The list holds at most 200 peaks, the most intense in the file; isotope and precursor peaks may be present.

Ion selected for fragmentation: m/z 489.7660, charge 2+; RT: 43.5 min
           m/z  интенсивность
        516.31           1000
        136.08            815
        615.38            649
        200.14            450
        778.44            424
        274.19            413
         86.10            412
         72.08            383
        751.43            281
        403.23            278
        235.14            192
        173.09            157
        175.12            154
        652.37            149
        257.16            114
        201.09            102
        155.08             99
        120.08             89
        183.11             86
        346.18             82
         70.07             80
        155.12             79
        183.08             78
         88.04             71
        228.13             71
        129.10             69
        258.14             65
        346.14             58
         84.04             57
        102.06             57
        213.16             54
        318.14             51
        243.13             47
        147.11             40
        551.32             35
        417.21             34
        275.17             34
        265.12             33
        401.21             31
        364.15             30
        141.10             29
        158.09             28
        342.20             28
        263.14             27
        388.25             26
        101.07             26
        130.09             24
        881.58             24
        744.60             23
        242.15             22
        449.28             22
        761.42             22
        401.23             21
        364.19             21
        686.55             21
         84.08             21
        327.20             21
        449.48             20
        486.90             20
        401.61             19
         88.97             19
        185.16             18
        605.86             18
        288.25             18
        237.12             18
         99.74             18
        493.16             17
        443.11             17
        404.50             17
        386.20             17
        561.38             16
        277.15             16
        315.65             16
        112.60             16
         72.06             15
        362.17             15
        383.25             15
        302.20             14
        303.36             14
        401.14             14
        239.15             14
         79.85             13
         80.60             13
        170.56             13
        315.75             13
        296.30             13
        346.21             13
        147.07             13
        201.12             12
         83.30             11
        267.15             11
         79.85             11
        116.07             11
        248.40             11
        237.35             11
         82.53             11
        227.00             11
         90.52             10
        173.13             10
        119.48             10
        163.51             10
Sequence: EAYVLEVR
Posterior probability: 99%
Modifications: none
Source protein: HTH La-type RNA-binding domain-containing protein (A0A3Q0KF80)
Residues: 46-53
Residues the ladder does not order: E1-A2
Peak annotations: y4 516.31, imm Y 136.08, y5 615.38, y6 778.44, y2 274.19, imm L/I 86.10, imm V 72.08, y3 403.23, internal YV-CO 235.14, a2 173.09, y1 175.12, y2-NH3 257.16, b2 201.09, b2-H2O 183.08, b3-H2O 346.14, imm E-H2O 84.04, a1 102.06, internal VL 213.16, internal LE 243.13, b3 364.15, y1-NH3 158.09, internal VLE 342.20, internal YV 263.14, y6-NH3 761.42, internal VL-CO 185.16, y3-NH3 386.20
Another precursor seems to contribute: NIVTYLQK/2 at m/z 489.78, with y1 147.11, b2 228.13, y2 275.17, b3 327.20, y3 388.25, y4 551.32, y5 652.37, y6 751.43

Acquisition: Derived from Schistosoma mansoni. Dissected worm fragments were sonicated, denatured with RapiGest, reduced, alkylated and trypsin-digested; 700 ng of peptides per run were separated over a 90 min gradient on a Q Exactive HF in positive mode with Top16 DDA. Conditions of this sample: material: esophageal fragment of adult worm; time: adult, 45 days after mouse infection. Digest: trypsin. Measurements were performed with Q Exactive HF as the instrument.